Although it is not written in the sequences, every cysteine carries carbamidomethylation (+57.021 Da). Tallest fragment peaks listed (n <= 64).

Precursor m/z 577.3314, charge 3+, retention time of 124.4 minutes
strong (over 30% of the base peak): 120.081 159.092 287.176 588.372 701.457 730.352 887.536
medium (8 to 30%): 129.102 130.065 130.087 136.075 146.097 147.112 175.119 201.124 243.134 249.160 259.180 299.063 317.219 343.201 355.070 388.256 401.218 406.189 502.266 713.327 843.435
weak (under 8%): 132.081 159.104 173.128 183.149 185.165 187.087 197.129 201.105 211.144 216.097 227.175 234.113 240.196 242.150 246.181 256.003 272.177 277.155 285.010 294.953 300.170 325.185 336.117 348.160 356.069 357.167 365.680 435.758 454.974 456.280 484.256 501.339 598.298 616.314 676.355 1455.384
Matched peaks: 120.081 is imm(F), 129.102 is y1-H2O, 130.087 is y1-NH3, 147.112 is y1, 159.092 is imm(W), 173.128 is internal IS-CO, 201.124 is internal IS, 216.097 is internal NT, 242.150 is internal AAV, 246.181 is y2, 259.180 is a2, 272.177 is internal LW-CO, 287.176 is b2, 300.170 is internal LW, 317.219 is y3, 388.256 is y4, 401.218 is b3, 435.758 is y8-NH3^2+, 484.256 is b4-H2O, 501.339 is y5, 502.266 is b4, 588.372 is y6, 598.298 is b5-H2O, 616.314 is b5, 701.457 is y7, 713.327 is b6-NH3, 730.352 is b6, 843.435 is b7, 887.536 is y8
Suggested sequence: (+26)-IFNTNNLWISLAAVK, probability 0.90
Mods: an acetaldehyde adduct on the N-terminus; Share of listed intensity explained: 67%; Bond coverage: 13 of 14; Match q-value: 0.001; Source protein: UTP--glucose-1-phosphate uridylyltransferase (UGP2, Q16851); Position in protein: 326-340; Taxon: Homo sapiens; Neutral mass: 1728.972 Da

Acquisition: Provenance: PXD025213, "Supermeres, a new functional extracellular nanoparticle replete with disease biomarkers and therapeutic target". Derived from Homo sapiens. Enzyme: trypsin. Data were collected with HCD fragmentation on Q Exactive Plus.